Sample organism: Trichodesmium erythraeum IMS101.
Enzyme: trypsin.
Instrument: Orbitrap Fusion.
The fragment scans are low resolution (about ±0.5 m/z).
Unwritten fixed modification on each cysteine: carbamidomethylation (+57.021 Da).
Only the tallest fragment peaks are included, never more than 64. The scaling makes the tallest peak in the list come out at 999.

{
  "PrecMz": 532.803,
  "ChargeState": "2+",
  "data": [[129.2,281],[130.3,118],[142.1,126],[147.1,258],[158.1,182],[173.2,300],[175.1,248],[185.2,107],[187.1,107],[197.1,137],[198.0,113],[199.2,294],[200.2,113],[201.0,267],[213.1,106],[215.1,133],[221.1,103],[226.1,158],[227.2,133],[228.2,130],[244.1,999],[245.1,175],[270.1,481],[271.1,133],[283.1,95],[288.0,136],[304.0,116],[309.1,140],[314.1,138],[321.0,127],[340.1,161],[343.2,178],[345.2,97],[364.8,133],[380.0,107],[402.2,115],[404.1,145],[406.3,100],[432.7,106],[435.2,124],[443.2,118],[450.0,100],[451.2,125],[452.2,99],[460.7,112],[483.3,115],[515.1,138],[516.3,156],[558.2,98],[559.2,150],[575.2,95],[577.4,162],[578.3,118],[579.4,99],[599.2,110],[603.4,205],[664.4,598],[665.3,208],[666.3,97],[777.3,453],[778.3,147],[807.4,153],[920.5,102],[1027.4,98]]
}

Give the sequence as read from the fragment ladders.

At charge 2+, a precursor m/z of 532.803 gives a neutral mass of 1063.591 Da.

Beginning at water plus a proton (19.018), read the y ions from the C-terminus:
y2 244.1: +225.1 = maybe K/Q + P; order not shown
y3 343.2: +99.1 = V
y5 577.4: +234.2 = maybe A + Y, or F + S, or H + P, or M(+15.99) + S; order not shown
y6 664.4: +87.0 = S
y7 777.3: +112.9 = L/I
Spacing between the final y ion and MH+: 287.3 = maybe M + R, or T + W; order not shown

b ions in order from the N-terminus, measured from a proton (1.007):
b2 175.1: +174.1 = a gap consistent with S + S
b3 288.0: +112.9 = L/I

These steps get as far as [gap 174.1]LLS[gap 234.2]V[gap 225.1], leaving the gaps open. L = Leu or Ile.

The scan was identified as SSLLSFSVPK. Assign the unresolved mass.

- SS: calculated 174.064, observed 174.1
- FS: calculated 234.100, observed 234.2
- PK: calculated 225.148, observed 225.1
Its calculated mass is 1063.591 Da, and the precursor gives 1063.591.

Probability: 99%
Assignments:
147.1,y1 or a2
175.1,b2
226.1,y2-H2O
244.1,y2
270.1,b3-H2O
288.0,b3
343.2,y3
577.4,y5
664.4,y6
665.3,y6 isotope
777.3,y7
778.3,y7 isotope